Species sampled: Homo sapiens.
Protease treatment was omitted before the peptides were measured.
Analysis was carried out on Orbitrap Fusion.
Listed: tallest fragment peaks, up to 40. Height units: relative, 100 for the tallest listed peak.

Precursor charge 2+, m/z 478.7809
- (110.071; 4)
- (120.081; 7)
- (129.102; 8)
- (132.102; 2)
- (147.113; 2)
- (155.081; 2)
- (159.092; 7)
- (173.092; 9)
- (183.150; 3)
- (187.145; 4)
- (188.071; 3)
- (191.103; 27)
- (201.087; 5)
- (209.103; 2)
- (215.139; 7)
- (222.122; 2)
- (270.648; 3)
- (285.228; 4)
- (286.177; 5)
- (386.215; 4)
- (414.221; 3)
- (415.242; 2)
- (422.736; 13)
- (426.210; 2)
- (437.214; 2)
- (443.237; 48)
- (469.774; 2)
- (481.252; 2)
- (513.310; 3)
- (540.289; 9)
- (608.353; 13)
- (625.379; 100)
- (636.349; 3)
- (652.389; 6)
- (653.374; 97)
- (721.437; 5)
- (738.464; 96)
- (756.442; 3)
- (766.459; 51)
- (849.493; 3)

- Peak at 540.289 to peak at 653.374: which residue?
  The residue matching the gap of 113.085 is leucine or isoleucine (L/I), residue mass 113.084.

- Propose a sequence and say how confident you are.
  1. RTQGPILTA [99%]

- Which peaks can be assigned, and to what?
  155.081 internal GP, 173.092 y2-H2O+, 187.145 internal LT-CO, 191.103 y2+, 215.139 internal LT, 222.122 b4++, 270.648 b5++, 286.177 y3-H2O+, 386.215 b3+, 415.242 a4+, 426.210 b4-NH3+, 443.237 b4+, 469.774 precursor-H2O++, 540.289 b5+, 625.379 a6+, 636.349 b6-NH3+, 653.374 b6+, 738.464 a7+, 766.459 b7+, 849.493 b8-H2O+